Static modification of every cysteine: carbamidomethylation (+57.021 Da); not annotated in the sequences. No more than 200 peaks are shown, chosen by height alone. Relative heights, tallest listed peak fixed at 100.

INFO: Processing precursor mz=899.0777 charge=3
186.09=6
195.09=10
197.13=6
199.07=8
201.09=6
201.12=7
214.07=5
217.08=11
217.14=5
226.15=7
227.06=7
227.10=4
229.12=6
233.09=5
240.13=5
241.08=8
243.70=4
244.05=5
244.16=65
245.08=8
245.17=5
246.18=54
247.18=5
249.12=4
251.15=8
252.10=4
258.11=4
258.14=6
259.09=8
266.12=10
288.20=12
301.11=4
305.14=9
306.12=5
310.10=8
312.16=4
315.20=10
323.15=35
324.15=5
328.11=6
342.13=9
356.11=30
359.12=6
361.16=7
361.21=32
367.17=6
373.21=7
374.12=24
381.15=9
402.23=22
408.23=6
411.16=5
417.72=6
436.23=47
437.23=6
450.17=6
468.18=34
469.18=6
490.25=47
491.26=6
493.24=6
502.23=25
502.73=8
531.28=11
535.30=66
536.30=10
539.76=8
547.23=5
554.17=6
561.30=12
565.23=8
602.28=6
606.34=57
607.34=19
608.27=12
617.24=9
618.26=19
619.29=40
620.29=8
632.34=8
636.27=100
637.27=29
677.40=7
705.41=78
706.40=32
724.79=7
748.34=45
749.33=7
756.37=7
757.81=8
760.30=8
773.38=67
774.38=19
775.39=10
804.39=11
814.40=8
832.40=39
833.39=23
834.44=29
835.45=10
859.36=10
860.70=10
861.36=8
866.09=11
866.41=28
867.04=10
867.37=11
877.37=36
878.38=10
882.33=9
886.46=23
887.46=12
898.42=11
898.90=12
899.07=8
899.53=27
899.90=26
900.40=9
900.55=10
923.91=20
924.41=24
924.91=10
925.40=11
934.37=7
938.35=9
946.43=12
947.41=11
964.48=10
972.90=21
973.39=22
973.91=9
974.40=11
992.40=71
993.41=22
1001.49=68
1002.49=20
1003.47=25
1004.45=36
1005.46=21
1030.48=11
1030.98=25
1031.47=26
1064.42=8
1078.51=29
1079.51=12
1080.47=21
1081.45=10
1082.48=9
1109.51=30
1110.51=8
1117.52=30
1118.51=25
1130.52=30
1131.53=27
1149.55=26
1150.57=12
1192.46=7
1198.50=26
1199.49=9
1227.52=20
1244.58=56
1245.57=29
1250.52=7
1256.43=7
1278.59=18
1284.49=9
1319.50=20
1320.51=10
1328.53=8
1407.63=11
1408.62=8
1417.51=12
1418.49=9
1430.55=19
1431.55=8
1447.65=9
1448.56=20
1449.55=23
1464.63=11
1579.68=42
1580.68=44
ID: GHADSPAPVNGIN[Deamidated]GYNEDINQESAPK
Reliability: favoured
Runners-up: GHADSPAPVN[Deamidated]GINGYNEDINQESAPK, outside chance
Protein: DNA replication licensing factor MCM6 (MCM6, Q14566)
Protein positions: 685-710
Protein's organism: Homo sapiens
Measured neutral mass: 2694.211 Da
Peak identities for the first candidate: b2 at 195.09 | y2-H2O at 226.15 | y2 at 244.16 | y2 M+1 at 245.17 | b3 at 266.12 | y3 at 315.20 | internal NED at 359.12 | b8²⁺ at 367.17 | b4 at 381.15 | y4 at 402.23 | internal HADS at 411.16 | b5-H2O at 450.17 | b5 at 468.18 | b5 M+1 at 469.18 | b11²⁺ at 502.23 | y5 at 531.28 | b6-H2O at 547.23 | b6 at 565.23 | a7 at 608.27 | b7-H2O at 618.26 | b7 at 636.27 | b7 M+1 at 637.27 | y7 at 773.38 | y7 M+1 at 774.38 | y7 M+2 at 775.39 | b9-H2O at 814.40 | b9 at 832.40 | b9 M+1 at 833.39 | y16-H2O²⁺ at 866.41 | y8 at 886.46 | y8 M+1 at 887.46 | y17-NH3²⁺ at 923.91 | y17-NH3²⁺ M+1 at 924.41 | b10 at 946.43 | y9 at 1001.49 | y9 M+1 at 1002.49 | b11 at 1003.47 | y19²⁺ at 1030.48 | y19²⁺ M+1 at 1030.98 | y10 at 1130.52 | y10 M+1 at 1131.53 | y22-NH3²⁺ at 1149.55 | y11 at 1244.58 | y11 M+1 at 1245.57 | y12 at 1407.63 | y13-NH3 at 1447.65 | y13 at 1464.63 | y14 at 1579.68 | y14 M+1 at 1580.68

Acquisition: The origin of the sample is Homo sapiens. Tandem mass spectra were obtained by HCD.